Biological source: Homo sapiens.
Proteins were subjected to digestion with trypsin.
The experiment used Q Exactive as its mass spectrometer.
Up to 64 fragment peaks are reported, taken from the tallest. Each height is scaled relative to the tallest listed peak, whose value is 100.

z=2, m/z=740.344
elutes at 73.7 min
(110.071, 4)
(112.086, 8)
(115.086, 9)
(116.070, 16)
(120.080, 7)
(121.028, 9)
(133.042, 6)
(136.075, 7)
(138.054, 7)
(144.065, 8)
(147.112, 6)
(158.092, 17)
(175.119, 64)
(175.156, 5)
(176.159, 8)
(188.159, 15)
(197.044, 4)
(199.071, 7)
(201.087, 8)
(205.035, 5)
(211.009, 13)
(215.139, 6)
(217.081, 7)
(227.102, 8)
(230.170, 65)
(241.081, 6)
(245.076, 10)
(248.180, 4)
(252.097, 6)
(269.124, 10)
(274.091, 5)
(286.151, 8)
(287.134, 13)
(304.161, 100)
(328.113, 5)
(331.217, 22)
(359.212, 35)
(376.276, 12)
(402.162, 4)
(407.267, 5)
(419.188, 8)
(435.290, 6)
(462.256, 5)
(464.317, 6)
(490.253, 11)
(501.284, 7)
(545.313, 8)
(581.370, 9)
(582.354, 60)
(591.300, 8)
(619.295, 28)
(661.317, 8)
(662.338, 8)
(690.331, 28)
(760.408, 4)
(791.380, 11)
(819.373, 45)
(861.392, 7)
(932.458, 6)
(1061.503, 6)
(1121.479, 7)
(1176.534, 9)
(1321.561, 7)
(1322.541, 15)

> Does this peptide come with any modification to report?
Yes, the following: a TMT 6/10/11-plex tag on the N-terminus.

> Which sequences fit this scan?
1. [+229.1629]-EMEAELEDER | confident

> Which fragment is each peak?
175.119: y_1 +R | 304.161: y_2 +E | 419.188: y_3 +D | 661.317: y_5 +LE | 861.392: y_7 +AE | 1121.479: y_9 +ME | 359.212: b_1 +[+229.1629]-E | 490.253: b_2 +M | 619.295: b_3 +E | 690.331: b_4 +A | 819.373: b_5 +E | 932.458: b_6 +L | 1061.503: b_7 +E | 1176.534: b_8 +D | 158.092: y_1-NH3 | 286.151: y_2-H2O | 287.134: y_2-NH3 | 402.162: y_3-NH3 | 331.217: a_1 | 462.256: a_2 | 591.300: a_3 | 662.338: a_4 | 791.380: a_5 | 201.087: internal EA | 217.081: internal ED-CO | 245.076: internal ED | 112.086: immonium R-NH3 | 230.170: tag ion

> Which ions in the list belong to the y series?
y1, y2, y3, y5, y7 and y9.